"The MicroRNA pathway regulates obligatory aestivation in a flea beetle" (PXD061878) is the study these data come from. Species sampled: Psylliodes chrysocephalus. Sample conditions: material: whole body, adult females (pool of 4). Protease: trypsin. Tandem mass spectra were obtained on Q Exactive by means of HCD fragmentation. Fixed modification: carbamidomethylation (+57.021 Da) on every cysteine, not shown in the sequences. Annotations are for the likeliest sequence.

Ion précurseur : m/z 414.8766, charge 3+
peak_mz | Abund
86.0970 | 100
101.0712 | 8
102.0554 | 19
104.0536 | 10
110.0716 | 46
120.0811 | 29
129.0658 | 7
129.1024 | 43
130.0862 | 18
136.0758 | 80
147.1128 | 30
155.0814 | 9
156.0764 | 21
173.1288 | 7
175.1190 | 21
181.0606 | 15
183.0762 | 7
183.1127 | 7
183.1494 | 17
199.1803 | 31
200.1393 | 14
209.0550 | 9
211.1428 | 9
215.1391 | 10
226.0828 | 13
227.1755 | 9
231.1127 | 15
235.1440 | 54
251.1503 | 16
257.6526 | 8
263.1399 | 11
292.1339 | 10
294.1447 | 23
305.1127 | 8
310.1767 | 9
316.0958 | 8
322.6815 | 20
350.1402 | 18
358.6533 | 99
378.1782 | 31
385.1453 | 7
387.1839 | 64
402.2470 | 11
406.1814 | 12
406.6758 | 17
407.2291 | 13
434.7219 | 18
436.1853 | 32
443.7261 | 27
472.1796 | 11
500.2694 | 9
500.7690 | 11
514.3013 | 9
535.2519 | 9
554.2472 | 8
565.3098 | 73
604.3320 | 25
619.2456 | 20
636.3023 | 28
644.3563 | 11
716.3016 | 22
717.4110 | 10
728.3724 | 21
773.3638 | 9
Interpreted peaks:
- y1, 147.1128
- y3, 436.1853
- y4, 535.2519
- y5, 636.3023
- y6, 773.3638
- y6²⁺, 387.1839
- y7²⁺, 443.7261
- y8²⁺, 500.2694
- y1-H2O, 129.1024
- y1-NH3, 130.0862
- y6-H2O²⁺, 378.1782
- y7-H2O²⁺, 434.7219
- b2-H2O, 226.0828
- a1, 102.0554
- Imm-L/I, 86.0970
- Imm-H, 110.0716
- y8²⁺+i, 500.7690
Top candidate: ENLLHTVCEK - 99%
Elemental formula: C52H87N15O18S
Precursor mass error: +0.4 ppm
Matched intensity: 36%
Bond coverage: 7 of 9
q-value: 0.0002
Source protein: Gamma-interferon-inducible lysosomal thiol reductase (PSYICH_LOCUS9302, A0A9P0GB27)
Protein positions: 182-191
Residues whose order the peaks leave open: E1-N2, C8-E9